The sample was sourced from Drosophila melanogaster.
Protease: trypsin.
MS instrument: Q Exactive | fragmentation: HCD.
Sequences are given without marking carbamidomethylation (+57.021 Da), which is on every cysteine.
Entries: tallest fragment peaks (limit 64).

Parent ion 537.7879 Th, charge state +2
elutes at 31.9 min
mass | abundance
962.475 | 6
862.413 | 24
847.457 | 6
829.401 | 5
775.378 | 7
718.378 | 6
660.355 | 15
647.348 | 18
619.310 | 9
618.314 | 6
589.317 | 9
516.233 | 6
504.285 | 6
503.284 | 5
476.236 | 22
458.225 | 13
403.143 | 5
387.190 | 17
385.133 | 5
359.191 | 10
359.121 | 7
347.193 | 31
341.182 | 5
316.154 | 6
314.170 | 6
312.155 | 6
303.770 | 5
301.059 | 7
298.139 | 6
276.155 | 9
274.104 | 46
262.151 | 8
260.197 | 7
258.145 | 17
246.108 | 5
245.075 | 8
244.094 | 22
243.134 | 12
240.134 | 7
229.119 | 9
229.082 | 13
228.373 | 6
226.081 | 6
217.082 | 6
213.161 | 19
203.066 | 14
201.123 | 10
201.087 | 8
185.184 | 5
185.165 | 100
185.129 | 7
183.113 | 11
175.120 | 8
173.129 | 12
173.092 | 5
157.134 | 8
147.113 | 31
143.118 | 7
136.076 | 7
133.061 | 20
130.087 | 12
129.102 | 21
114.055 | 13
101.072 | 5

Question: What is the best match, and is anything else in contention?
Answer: VLSDAIEAEK
Confidence in the match: secure, 99%

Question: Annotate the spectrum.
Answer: y1-H2O = 129.10; y1-NH3 = 130.09; y1 = 147.11; a2 = 185.17; b2 = 213.16; y2-H2O = 258.15; internal-SDA = 274.10; y2 = 276.16; internal-AIE = 314.17; y3 = 347.19; internal-LSDA = 387.19; y4-H2O = 458.23; y4 = 476.24; y5 = 589.32; y6 = 660.36; y7 = 775.38; y8 = 862.41